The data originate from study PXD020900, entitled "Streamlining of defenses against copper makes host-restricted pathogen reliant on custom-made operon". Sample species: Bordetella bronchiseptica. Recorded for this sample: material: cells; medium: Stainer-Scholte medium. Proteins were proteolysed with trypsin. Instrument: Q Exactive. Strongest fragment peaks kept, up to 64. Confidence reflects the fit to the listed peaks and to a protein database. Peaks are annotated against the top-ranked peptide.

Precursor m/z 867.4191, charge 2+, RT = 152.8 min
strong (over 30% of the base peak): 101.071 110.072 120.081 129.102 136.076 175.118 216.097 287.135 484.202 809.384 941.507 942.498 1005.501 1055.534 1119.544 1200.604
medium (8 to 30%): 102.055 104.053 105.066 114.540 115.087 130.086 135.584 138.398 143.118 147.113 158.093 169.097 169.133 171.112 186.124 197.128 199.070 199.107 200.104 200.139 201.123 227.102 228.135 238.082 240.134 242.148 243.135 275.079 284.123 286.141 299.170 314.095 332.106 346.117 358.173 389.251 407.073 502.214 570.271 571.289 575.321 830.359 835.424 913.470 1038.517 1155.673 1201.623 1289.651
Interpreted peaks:
175.118 y1
389.251 y3
575.321 y5
809.384 y7
1005.501 y9
1119.544 y10
1289.651 y12
332.106 b3
502.214 b5
158.093 y1-NH3
941.507 y9-CH4SO
199.070 b2-H2O
314.095 b3-H2O
484.202 b5-H2O
102.055 a1
835.424 precursor-CH4SO++
286.141 int(DLG)
104.053 imm(M)
Top candidate: ESDLGLNPVSM(ox)GETIR 0.99
Calculated mass: 1732.8302 Da | Precursor error: -3.8 ppm | Explained intensity: 35% | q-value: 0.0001 | Protein match: Ribosome-recycling factor (frr, Q7WJ91) | Protein positions: 85-100 | Precursor neutral mass: 1732.824 Da | Residues whose order the peaks leave open: E1-D3, P8-V9, S10-M11, G12-E13, T14-I15